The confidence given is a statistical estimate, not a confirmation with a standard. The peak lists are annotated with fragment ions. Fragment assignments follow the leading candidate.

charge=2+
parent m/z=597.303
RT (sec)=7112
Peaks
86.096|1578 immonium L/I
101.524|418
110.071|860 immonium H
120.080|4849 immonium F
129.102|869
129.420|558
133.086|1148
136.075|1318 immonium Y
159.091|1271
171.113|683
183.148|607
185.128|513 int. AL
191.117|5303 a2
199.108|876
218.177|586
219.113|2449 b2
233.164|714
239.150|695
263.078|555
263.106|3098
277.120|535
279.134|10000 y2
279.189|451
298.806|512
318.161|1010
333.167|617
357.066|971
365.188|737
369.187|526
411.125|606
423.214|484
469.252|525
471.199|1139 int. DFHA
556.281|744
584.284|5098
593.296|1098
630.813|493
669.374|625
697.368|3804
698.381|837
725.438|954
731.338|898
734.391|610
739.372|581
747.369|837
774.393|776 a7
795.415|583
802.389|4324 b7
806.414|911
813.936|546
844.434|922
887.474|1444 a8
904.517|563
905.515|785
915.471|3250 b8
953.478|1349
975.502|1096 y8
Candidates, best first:
1. AFLDFHALPY (0.95)
PTMs: none; Calculated monoisotopic mass: 1192.5917 Da; Bond coverage: 3 of 9; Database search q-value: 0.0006; Termini: one end was not made by the enzyme; Residues the ladder does not order: A1-F2, L3-A7, P9-Y10

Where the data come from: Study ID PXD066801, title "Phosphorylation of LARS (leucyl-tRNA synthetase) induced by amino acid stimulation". The biological material was derived from Homo sapiens. The study asks which post-translational modifications leucyl-tRNA synthetase (LARS) acquires when cells are stimulated with amino acids, linked to its lysosomal, mTORC1-activating role. FLAG-tagged LARS expressed in HEK293T cells was affinity-purified after 24 h amino acid starvation or after 1 h amino acid restimulation, and the LARS gel band was analysed for phosphorylation. The proteins were cleaved with trypsin. The instrument used was Orbitrap Eclipse.